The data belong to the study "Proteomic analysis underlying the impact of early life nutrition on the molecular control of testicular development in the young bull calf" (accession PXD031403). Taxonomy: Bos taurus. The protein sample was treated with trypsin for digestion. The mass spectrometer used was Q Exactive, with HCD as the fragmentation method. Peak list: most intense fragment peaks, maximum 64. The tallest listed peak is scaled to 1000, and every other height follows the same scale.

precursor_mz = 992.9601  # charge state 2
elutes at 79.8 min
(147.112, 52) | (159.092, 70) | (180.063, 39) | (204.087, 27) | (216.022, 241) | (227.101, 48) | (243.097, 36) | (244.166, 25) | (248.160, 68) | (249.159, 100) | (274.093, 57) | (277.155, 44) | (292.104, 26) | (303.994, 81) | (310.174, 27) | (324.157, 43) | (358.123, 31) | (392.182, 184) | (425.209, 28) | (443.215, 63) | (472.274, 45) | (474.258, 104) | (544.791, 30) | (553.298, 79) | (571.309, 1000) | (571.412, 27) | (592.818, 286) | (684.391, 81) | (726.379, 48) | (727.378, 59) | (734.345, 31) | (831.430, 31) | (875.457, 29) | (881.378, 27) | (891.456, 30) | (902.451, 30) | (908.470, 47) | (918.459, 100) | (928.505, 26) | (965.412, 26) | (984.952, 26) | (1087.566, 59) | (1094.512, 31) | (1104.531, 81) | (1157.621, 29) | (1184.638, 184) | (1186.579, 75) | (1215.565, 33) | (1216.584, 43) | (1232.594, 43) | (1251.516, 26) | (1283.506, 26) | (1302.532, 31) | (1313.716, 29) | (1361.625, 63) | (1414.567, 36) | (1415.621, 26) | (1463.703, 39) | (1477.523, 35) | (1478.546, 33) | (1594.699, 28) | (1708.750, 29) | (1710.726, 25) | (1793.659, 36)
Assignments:
  147.112 y(1)
  159.092 imm. W
  227.101 PE internal
  248.160 y(2)
  249.159 a(2)
  277.155 b(2)
  324.157 PPE internal
  392.182 b(3)
  474.258 y(4)
  553.298 y(5)-H2O
  571.309 y(5)
  684.391 y(6)
  831.430 y(7)
  881.378 b(7)
  918.459 y(8)
  1104.531 y(9)
  1215.565 y(10)-NH3
  1232.594 y(10)
  1283.506 b(10)-H2O
  1361.625 y(11)
  1708.750 y(14)
Putative IDs:
* YLDMTEQWSM[Oxidation]LPPETK [near certain, 99%]
Modified residues: oxidation on M10
Molecular formula: C88H133N19O29S2
Calculated monoisotopic mass: 1983.8958 Da
Mass error: +5.0 ppm
Source protein: Complement component 4A (C4A, A0AAA9S3H4)
Location: 1026-1041
Taxon: Bos taurus
Stretches of unproven order: Y1-L2, M4-T5, P13-E14